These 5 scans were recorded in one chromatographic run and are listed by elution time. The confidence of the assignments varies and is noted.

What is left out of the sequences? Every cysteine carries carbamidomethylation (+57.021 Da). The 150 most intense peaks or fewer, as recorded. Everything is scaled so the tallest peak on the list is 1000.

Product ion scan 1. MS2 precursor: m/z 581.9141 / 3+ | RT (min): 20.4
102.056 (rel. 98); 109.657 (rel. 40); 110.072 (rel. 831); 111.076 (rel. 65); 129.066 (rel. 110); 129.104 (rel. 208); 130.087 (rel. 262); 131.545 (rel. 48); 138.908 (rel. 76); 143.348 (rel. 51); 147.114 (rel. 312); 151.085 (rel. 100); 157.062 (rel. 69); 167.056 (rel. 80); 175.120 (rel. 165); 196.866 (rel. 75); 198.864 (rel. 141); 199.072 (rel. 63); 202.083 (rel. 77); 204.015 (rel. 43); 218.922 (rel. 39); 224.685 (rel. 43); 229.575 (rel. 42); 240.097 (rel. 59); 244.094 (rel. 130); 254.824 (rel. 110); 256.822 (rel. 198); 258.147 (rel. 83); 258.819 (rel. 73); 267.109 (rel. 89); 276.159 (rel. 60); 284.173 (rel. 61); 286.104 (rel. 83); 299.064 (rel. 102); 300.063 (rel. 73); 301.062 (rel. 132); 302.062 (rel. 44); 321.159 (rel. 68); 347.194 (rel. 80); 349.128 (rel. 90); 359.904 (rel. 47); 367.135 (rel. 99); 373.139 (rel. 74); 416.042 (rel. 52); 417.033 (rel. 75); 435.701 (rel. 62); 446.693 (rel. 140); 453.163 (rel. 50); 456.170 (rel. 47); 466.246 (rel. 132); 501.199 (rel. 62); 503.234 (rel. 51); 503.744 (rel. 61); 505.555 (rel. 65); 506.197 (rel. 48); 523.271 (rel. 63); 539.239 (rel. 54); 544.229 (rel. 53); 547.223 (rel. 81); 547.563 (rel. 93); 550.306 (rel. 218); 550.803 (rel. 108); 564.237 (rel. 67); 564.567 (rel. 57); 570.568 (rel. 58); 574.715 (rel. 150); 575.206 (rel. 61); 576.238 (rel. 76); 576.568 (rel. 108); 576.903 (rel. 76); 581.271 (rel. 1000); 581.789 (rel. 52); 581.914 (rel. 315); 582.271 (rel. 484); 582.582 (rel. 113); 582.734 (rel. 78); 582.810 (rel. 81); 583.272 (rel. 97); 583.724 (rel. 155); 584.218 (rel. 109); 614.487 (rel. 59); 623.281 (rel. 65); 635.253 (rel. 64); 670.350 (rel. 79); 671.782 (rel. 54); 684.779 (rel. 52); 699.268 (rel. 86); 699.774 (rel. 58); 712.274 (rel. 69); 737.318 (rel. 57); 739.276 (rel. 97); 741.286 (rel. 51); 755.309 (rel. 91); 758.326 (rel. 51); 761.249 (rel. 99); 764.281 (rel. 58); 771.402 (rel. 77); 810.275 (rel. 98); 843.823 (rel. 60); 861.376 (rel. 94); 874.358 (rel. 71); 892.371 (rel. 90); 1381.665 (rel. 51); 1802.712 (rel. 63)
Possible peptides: {"NDHENEIHEQEAEK + a sodium ion in place of a proton (+21.982 Da) (site open)": "probable, 90%"}
Matched peaks: 147.11 -> y1 +K, 276.16 -> y2 +E, 347.19 -> y3 +A, 755.31 -> y6 +E[+21.9819]QE, 892.37 -> y7 +H, 446.69 -> y7^2, 503.23 -> y8^2 +I, 505.56 -> y12^3, 367.14 -> b3 +NDH, 739.28 -> b6 +ENE, 699.27 -> b11^2, 129.10 -> y1-H2O, 130.09 -> y1-NH3, 258.15 -> y2-H2O, 737.32 -> y6-H2O, 874.36 -> y7-H2O, 349.13 -> b3-H2O, 202.08 -> a2, 576.24 -> prec-NH3^3, 581.91 -> prec^3, 373.14 -> int(ENE), 102.06 -> imm E, 110.07 -> imm H, 111.08 -> imm H+i, 576.57 -> prec-NH3^3+i, 576.90 -> prec-NH3^3+2i, 699.77 -> b11^2+i

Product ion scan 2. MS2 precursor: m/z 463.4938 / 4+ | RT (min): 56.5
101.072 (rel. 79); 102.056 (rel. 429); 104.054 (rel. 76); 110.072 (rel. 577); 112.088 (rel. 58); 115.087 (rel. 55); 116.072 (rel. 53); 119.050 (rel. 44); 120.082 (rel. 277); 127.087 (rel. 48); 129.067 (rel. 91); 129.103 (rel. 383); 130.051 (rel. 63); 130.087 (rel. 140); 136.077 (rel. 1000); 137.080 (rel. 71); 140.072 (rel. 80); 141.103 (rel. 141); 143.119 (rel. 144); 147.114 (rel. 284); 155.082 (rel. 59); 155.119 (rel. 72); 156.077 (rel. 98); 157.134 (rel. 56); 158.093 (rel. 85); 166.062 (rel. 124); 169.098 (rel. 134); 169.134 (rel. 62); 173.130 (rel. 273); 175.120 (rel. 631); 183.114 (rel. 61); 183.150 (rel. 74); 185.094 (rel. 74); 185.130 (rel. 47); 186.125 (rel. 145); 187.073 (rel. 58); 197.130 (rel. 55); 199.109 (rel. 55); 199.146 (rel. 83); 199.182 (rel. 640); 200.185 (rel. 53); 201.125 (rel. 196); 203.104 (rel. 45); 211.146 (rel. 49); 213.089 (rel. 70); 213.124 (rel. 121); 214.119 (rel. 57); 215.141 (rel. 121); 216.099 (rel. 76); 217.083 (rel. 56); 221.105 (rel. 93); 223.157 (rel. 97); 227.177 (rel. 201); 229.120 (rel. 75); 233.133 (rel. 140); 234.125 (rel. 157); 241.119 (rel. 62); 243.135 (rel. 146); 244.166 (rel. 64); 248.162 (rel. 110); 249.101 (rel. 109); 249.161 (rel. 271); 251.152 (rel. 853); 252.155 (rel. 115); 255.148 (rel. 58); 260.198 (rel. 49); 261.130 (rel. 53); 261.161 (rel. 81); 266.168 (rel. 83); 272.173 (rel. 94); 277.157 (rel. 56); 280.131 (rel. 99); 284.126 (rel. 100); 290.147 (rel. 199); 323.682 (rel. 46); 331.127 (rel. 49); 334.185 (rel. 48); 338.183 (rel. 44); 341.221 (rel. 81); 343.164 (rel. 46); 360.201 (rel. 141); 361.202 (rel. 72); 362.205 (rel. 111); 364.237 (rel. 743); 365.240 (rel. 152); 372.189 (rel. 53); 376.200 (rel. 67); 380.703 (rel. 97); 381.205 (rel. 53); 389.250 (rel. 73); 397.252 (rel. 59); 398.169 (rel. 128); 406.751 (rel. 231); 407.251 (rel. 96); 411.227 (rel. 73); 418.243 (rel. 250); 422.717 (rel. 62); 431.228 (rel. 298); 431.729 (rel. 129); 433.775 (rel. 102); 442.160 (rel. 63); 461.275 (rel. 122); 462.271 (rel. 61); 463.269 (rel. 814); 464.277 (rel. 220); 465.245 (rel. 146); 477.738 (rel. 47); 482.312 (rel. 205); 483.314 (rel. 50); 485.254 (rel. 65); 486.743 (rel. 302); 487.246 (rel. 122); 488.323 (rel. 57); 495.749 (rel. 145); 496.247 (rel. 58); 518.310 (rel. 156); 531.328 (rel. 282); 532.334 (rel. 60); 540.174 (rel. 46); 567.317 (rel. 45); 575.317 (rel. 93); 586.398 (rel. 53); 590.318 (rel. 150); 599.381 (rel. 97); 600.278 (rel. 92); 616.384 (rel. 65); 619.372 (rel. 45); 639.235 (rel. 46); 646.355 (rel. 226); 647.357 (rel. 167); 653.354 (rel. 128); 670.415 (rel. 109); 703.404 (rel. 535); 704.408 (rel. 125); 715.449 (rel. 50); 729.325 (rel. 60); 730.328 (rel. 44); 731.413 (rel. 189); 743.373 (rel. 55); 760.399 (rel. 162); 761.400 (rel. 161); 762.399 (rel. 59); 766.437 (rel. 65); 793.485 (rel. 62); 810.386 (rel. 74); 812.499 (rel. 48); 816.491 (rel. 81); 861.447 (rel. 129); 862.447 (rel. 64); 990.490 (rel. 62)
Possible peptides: {"LHIPGENVQ[+0.9840]TNDLKDR via the M+1 peak": "probable, 85%"}
Intensity explained: 36%
Matched peaks: 175.12 -> y1 +R, 290.15 -> y2 +D, 418.24 -> y3 +K, 531.33 -> y4 +L, 266.17 -> y4^2, 646.36 -> y5 +D, 323.68 -> y5^2, 760.40 -> y6 +N, 380.70 -> y6^2, 861.45 -> y7 +T, 431.23 -> y7^2, 990.49 -> y8 +Q[+0.9840], 495.75 -> y8^2, 251.15 -> b2 +LH, 364.24 -> b3 +I, 518.31 -> b5 +PG, 158.09 -> y1-NH3, 372.19 -> y6-NH3^2, 422.72 -> y7-NH3^2, 486.74 -> b9-NH3^2, 223.16 -> a2, 284.13 -> int(PGE), 331.13 -> int(TND), 343.16 -> int(ENV), 398.17 -> int(PGEN), 102.06 -> imm E, 110.07 -> imm H, 112.09 -> imm R-NH3, 252.16 -> b2+i, 365.24 -> b3+i, 381.21 -> y6^2+i, 431.73 -> y7^2+i, 487.25 -> b9-NH3^2+i, 496.25 -> y8^2+i, 532.33 -> y4+i, 647.36 -> y5+i, 761.40 -> y6+i, 762.40 -> y6+2i, 862.45 -> y7+i

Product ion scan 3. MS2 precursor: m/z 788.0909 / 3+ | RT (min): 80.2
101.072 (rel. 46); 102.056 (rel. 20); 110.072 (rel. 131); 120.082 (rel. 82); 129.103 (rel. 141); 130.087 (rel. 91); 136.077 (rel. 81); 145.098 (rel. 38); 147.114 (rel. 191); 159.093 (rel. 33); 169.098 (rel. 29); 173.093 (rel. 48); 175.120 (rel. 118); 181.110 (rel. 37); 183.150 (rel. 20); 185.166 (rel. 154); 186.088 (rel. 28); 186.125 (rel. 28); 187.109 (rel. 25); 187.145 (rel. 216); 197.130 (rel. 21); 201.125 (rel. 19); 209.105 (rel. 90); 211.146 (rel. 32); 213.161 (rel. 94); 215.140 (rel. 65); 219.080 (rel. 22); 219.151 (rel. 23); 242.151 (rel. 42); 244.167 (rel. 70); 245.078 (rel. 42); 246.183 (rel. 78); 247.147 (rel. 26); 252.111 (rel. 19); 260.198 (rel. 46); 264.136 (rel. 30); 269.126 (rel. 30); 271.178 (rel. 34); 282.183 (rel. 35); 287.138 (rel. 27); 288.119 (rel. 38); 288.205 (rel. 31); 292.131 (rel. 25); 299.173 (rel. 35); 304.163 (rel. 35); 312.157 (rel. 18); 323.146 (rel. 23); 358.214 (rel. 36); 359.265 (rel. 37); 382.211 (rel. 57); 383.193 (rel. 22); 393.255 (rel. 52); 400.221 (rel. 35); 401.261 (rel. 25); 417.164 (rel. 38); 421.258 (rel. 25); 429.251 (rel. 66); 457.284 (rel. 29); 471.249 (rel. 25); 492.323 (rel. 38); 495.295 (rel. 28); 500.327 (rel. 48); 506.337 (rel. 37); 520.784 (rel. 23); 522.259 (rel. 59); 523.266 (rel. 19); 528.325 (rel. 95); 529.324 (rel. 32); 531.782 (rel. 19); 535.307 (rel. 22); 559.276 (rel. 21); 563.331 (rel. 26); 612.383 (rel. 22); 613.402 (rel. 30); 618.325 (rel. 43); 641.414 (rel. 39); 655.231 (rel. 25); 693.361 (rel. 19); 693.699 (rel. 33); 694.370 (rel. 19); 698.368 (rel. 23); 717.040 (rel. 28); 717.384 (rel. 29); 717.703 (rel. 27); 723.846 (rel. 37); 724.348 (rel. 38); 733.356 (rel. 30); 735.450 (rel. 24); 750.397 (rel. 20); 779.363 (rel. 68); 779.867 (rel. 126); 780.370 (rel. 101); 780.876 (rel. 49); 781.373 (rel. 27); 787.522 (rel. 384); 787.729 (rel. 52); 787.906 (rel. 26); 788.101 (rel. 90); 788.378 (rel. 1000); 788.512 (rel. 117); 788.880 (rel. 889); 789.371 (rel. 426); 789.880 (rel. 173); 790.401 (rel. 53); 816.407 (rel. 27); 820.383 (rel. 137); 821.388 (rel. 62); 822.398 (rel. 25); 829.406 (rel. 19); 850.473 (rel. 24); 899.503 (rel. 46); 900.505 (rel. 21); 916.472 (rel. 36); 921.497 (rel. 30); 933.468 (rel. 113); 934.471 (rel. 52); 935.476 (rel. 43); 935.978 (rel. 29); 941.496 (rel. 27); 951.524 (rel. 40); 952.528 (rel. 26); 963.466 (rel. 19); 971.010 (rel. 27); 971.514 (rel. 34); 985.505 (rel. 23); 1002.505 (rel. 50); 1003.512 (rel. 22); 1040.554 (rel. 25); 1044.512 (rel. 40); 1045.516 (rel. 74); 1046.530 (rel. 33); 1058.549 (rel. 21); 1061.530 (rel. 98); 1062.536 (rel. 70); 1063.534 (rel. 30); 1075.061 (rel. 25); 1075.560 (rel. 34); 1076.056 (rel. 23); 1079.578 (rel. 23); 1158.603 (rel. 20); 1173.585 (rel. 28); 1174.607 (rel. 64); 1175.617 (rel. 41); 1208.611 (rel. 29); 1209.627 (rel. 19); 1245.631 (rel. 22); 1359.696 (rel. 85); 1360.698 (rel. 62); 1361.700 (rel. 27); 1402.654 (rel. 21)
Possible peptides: {"LVAHNYKDVLEQTDKDVFVK via the M+1 peak": "secure, 99%"}
Intensity explained: 20%
Matched peaks: 147.11 -> y1 +K, 246.18 -> y2 +V, 393.26 -> y3 +F, 197.13 -> y3^2, 492.32 -> y4 +V, 735.45 -> y6 +KD, 850.47 -> y7 +D, 951.52 -> y8 +T, 1079.58 -> y9 +Q, 1208.61 -> y10 +E, 971.01 -> y16^2, 693.36 -> y17^3 +H, 1075.06 -> y18^2 +A, 717.04 -> y18^3, 213.16 -> b2 +LV, 421.26 -> b4 +AH, 535.31 -> b5 +N, 698.37 -> b6 +Y, 941.50 -> b8 +KD, 471.25 -> b8^2, 1040.55 -> b9 +V, 520.78 -> b9^2, 1058.55 -> b18^2, 129.10 -> y1-H2O, 130.09 -> y1-NH3, 531.78 -> y9-NH3^2, 185.17 -> a2, 323.15 -> int(AHN), 101.07 -> imm Q, 102.06 -> imm E, 110.07 -> imm H, 120.08 -> imm F, 136.08 -> imm Y, 693.70 -> y17^3+i, 952.53 -> y8+i, 971.51 -> y16^2+i, 1075.56 -> y18^2+i, 1076.06 -> y18^2+2i

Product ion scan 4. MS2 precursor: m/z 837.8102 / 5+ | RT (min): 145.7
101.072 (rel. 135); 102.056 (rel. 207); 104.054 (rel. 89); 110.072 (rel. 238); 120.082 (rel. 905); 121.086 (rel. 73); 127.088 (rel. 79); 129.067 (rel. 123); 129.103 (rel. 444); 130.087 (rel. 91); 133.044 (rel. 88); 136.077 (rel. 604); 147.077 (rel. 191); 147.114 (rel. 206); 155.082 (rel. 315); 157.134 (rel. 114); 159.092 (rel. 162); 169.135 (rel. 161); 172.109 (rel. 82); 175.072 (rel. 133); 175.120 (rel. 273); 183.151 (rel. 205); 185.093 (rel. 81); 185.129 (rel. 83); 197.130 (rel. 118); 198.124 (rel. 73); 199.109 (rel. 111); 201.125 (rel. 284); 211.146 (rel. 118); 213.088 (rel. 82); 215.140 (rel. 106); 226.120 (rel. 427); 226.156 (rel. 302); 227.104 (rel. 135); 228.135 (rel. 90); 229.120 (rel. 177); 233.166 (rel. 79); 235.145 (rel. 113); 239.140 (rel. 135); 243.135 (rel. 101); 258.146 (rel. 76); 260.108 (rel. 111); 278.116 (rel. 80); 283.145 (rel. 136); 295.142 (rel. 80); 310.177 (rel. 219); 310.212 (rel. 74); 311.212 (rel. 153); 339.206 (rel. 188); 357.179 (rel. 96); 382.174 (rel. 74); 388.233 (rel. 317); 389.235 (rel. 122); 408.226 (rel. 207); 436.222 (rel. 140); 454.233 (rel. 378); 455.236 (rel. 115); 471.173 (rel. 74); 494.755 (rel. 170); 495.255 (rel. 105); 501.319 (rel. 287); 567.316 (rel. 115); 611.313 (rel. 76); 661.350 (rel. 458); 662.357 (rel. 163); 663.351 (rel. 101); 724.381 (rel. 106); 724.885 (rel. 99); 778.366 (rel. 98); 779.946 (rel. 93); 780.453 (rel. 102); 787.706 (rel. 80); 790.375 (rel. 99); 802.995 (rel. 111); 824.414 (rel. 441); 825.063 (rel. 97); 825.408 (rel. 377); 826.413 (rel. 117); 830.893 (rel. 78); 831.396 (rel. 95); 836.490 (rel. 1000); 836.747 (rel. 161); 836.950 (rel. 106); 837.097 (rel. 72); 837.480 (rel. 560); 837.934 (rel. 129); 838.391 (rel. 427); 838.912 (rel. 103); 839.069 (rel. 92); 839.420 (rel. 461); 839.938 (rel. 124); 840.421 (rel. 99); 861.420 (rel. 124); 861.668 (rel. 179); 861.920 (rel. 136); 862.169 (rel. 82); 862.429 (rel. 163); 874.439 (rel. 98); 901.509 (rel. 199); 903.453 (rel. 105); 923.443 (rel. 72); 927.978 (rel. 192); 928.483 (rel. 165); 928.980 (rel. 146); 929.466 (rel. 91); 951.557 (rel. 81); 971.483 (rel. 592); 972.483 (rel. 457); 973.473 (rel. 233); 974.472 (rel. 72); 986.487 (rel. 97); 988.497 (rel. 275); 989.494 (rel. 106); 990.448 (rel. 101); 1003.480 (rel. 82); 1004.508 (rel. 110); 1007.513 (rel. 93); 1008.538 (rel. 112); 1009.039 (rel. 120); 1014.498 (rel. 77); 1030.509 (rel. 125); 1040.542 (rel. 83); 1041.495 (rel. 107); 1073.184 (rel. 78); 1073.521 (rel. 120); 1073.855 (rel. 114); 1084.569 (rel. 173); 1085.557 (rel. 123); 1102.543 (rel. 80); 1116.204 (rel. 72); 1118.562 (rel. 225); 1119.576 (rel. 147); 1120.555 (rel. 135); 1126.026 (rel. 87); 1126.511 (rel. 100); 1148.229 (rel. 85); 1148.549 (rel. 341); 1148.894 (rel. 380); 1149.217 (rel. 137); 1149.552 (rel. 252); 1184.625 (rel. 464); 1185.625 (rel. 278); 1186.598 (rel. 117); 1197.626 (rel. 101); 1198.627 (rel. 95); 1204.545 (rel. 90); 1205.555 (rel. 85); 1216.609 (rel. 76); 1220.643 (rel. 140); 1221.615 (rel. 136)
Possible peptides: {"SSPGALDLPEEDFQEHFGFPKPSTDKELIFYCLGGVR via the M+2 peak": "uncertain, 55%", "SSPGALDLPEEDFQ[+0.9840]EHFGFPKPSTDKELIFYCLGGVR via the M+1 peak": "outside chance, 35%"}
Matched peaks for the leading candidate: 175.12 -> y1 +R, 388.23 -> y4 +GGV, 501.32 -> y5 +L, 661.35 -> y6 +C, 824.41 -> y7 +Y, 971.48 -> y8 +F, 1084.57 -> y9 +I, 927.98 -> y16^2, 1040.54 -> y18^2 +PK, 1148.23 -> y29^3, 175.07 -> b2 +SS, 1120.56 -> b30^3, 382.17 -> b5-H2O, 147.08 -> a2, 226.12 -> int(PGA), 228.14 -> int(LGG), 339.21 -> int(PGAL), 357.18 -> int(GALD), 454.23 -> int(PGALD), 471.17 -> int(FYC), 567.32 -> int(PGALDL), 101.07 -> imm Q, 102.06 -> imm E, 110.07 -> imm H, 120.08 -> imm F, 133.04 -> imm C(cam), 136.08 -> imm Y, 121.09 -> imm F+i, 389.24 -> y4+i, 455.24 -> int(PGALD)+i, 662.36 -> y6+i, 928.48 -> y16^2+i, 928.98 -> y16^2+2i, 972.48 -> y8+i

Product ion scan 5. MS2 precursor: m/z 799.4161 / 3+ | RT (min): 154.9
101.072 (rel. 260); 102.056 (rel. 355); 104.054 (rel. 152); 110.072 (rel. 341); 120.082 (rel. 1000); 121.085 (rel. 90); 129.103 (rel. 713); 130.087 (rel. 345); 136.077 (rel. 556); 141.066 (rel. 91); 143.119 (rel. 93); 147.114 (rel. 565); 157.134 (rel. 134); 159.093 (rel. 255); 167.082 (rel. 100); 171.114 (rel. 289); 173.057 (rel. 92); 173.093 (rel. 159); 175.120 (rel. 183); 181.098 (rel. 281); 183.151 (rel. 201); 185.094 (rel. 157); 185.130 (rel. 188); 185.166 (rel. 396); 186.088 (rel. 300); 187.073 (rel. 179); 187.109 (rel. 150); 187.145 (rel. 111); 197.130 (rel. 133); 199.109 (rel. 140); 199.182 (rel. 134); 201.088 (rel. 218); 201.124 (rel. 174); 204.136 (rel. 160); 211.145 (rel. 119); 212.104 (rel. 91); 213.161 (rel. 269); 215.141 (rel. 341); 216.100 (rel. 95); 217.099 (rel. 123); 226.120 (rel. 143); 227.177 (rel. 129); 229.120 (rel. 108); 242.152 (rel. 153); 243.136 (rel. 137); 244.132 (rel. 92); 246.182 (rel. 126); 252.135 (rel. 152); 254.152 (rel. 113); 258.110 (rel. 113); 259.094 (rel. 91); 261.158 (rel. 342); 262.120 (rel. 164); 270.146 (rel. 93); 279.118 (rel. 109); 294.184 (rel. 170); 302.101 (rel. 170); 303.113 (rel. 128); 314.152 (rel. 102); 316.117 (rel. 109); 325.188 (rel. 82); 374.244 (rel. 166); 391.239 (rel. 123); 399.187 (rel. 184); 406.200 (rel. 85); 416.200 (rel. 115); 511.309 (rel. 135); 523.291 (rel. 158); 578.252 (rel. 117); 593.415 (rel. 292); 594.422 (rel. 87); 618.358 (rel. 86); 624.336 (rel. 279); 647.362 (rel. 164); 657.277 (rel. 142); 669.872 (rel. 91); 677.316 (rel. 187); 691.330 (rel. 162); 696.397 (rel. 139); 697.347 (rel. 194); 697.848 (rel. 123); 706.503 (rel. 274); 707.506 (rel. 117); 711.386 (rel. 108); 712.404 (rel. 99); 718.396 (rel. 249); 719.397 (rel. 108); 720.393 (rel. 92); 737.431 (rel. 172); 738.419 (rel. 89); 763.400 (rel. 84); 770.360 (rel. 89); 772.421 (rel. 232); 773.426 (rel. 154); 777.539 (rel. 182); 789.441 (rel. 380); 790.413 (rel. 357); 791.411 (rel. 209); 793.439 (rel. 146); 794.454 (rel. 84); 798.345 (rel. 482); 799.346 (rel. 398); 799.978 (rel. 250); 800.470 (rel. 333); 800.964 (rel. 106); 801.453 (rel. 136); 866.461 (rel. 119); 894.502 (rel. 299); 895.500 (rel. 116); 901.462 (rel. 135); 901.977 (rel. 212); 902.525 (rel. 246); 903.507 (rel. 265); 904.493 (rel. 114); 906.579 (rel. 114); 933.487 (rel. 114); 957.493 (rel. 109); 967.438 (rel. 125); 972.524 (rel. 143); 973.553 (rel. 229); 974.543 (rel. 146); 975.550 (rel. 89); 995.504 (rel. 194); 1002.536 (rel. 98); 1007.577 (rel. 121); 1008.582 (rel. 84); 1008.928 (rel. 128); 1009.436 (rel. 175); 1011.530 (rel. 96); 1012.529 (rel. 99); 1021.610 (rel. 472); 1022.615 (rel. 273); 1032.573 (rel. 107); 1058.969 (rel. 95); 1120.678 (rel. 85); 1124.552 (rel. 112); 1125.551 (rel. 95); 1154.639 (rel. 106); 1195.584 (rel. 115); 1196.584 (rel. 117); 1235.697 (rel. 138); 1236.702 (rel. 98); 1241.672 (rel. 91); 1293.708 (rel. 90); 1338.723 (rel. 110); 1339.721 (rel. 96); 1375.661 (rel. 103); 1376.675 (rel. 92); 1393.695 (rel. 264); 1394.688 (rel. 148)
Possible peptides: {"LVGDEYLLVPTAEEEITNYVK via the M+1 peak": "secure, 99%"}
Intensity explained: 28%
Matched peaks: 147.11 -> y1 +K, 246.18 -> y2 +V, 523.29 -> y4 +NY, 624.34 -> y5 +T, 737.43 -> y6 +I, 866.46 -> y7 +E, 995.50 -> y8 +E, 1124.55 -> y9 +E, 1195.58 -> y10 +A, 1393.70 -> y12 +PT, 697.35 -> y12^2, 213.16 -> b2 +LV, 677.32 -> b6, 790.41 -> b7 +L, 1002.54 -> b9 +LV, 129.10 -> y1-H2O, 130.09 -> y1-NH3, 391.24 -> y3-H2O, 1375.66 -> y12-H2O, 185.17 -> a2, 252.14 -> int(PTA-H2O), 270.15 -> int(PTA), 302.10 -> int(GDE), 399.19 -> int(PTAE), 406.20 -> int(EYL), 657.28 -> int(PTAEEE), 102.06 -> imm E, 136.08 -> imm Y, 697.85 -> y12^2+i, 791.41 -> b7+i, 1125.55 -> y9+i, 1196.58 -> y10+i, 1376.68 -> y12-H2O+i, 1394.69 -> y12+i

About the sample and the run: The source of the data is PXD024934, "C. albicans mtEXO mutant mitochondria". The sample analysed here came from Candida albicans. Conditions of this sample: material: isolated mitochondria; extract: FASP trypsin digest. Proteolysis: trypsin. Peptides were fragmented with HCD and the spectra were recorded on LTQ Orbitrap Elite.